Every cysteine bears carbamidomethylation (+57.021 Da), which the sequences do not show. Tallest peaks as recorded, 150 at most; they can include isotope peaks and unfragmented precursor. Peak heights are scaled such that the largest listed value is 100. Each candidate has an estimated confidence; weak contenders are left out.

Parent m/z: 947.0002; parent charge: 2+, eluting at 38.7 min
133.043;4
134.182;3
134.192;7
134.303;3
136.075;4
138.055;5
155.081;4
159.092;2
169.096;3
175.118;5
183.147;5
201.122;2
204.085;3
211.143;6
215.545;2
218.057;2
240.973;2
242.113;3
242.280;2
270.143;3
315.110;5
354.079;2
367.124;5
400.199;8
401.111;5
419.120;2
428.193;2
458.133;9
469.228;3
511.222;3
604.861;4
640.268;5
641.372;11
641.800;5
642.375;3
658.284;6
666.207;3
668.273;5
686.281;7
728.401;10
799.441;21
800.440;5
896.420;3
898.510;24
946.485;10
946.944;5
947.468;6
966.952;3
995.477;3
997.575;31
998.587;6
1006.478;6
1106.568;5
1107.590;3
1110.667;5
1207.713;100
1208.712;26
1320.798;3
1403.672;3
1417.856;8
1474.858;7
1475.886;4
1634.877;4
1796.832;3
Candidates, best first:
* EECGPLPIVVASPQGALR | 99%
Mods: only the fixed ones
Monoisotopic mass: 1891.9826 Da
Precursor error: +1.7 ppm
Explained intensity: 72%
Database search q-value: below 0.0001
Protein: Small ribosomal subunit protein uS5m (MRPS5, A0A8C0QJD2)
Precursor neutral mass: 1891.986 Da
Stretches of unproven order: P13-L17
Annotated peaks:
- y12, 1207.71
- y10, 997.58
- y12 iso1, 1208.71
- y9, 898.51
- y8, 799.44
- y6, 641.37
- y7, 728.40
- b4-H2O, 458.13
- y14, 1417.86
- b6, 686.28
- y15, 1474.86
- a6, 658.28
- internal PL, 211.14
- y10 iso1, 998.59
- b3-H2O, 401.11
- y8 iso1, 800.44
- y11, 1110.67
- y1, 175.12
- internal CGP, 315.11
- internal PL-CO, 183.15
- b6-H2O, 668.27
- immonium C(cam), 133.04
- internal GP, 155.08
- y16, 1634.88
- y13, 1320.80
- b9, 995.48
- y6 iso1, 642.38
- b8, 896.42
- internal CGPL, 428.19
- b3, 419.12
- internal CG, 218.06

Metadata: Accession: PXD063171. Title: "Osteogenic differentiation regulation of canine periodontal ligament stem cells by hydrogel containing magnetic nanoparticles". Sample from Canis lupus lupus. The study tests whether an injectable silk fibroin hydrogel containing magnetic nanohydroxyapatite and/or osteogenic growth peptide promotes osteogenic differentiation of canine periodontal ligament stem cells. Proteomics of cells cultured with the different hydrogel formulations was used to identify the signalling pathways involved. Conditions of this sample: material: periodontal ligament stem cells. The proteins had been digested by trypsin. Instrument for these spectra: Q Exactive.